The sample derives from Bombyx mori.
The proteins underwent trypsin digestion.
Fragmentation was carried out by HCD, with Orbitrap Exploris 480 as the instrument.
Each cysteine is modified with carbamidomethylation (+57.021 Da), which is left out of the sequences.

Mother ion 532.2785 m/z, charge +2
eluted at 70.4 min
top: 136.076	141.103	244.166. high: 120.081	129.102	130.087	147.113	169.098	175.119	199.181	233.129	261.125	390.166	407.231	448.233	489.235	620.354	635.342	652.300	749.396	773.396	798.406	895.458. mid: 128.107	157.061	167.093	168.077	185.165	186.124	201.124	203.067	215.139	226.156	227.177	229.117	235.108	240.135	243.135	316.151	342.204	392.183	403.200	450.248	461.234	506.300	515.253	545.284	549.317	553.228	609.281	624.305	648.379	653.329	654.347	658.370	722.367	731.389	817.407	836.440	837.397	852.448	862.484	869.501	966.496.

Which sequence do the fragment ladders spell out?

Precursor m/z 532.2785 at 2+ works out to 1062.542 Da neutral mass.

y fragments, read from the C-terminus, starting with one water and one proton (19.018):
y1 147.113: +128.095 = K
y2 244.166: +97.053 = P
y3 407.231: +163.065 = Y
y4 506.300: +99.069 = V
y5 635.342: +129.042 = E
y6 798.406: +163.064 = Y
y7 895.458: +97.052 = P
y8 966.496: +71.038 = A
Taking the last y ion from MH+ leaves 97.05 = P

With a calculated mass of 1062.539 Da, PAPYEVYPK is the matched peptide.

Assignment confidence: almost certain, 99%
Peak annotations: y1 at 147.11 | y2 at 244.17 | y3 at 407.23 | y4 at 506.30 | y5 at 635.34 | y6 at 798.41 | y7 at 895.46 | y7^2 at 448.23 | y8 at 966.50 | b2 at 169.10 | y1-H2O at 129.10 | y1-NH3 at 130.09 | y2-H2O at 226.16 | a2 at 141.10 | int(PYE) at 390.17 | int(YEV) at 392.18 | int(PYEV) at 489.24 | int(PYEVY) at 652.30 | imm Y at 136.08